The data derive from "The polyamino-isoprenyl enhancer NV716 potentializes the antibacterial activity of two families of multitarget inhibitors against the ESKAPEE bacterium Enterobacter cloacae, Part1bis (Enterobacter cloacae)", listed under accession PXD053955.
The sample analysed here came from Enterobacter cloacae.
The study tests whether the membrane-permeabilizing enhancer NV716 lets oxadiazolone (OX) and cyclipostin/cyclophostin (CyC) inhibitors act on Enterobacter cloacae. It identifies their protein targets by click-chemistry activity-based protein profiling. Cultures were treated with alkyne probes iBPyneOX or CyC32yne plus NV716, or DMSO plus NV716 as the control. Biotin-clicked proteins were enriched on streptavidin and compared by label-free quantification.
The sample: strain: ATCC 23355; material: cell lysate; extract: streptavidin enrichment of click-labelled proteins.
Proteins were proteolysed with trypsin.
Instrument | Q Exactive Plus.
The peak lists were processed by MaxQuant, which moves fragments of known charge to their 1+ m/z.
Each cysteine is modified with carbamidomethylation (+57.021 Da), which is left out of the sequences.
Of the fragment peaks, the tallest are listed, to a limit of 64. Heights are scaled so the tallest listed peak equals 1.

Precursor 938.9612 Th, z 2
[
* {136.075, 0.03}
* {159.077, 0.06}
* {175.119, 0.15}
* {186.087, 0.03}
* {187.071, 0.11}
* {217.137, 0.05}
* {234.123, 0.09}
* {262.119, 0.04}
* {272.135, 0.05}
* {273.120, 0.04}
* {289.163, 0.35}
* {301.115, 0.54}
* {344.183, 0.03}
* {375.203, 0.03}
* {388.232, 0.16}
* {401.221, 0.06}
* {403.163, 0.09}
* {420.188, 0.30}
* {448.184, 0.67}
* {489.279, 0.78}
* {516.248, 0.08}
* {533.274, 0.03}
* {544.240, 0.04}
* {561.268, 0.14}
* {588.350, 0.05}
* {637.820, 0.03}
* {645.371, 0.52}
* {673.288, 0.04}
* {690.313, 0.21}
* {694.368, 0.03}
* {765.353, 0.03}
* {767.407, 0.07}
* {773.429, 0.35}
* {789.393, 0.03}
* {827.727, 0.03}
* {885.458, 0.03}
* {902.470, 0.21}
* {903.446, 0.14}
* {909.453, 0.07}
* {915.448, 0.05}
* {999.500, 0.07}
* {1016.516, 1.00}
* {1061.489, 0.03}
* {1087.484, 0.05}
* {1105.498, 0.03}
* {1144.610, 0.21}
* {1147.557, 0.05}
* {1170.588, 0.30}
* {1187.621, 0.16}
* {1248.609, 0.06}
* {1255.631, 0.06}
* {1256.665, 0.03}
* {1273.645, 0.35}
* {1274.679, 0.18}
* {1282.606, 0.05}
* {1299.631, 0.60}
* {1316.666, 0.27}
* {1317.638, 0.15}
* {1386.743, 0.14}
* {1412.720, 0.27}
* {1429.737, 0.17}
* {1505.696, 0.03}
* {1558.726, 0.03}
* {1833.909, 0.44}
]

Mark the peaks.
175.119	y1
289.163	y2
388.232	y3
489.279	y4
588.350	y5
645.371	y6
773.429	y7
902.470	y8
1016.516	y9
1187.621	y10
1316.666	y11
1429.737	y12
187.071	b2
301.115	b3
448.184	b4
561.268	b5
690.313	b6
272.135	y2-17
1170.588	y10-17
1299.631	y11-17
1412.720	y12-17
544.240	b5-17
673.288	b6-17
1087.484	b9-17
159.077	a2
273.120	a3
420.188	a4
533.274	a5
186.087	int. AN
234.123	int. NF-28
262.119	int. NF
375.203	int. NFI

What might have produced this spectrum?
DANFIEK(+43.01)NEQGVTVNR [fairly confident, 90%]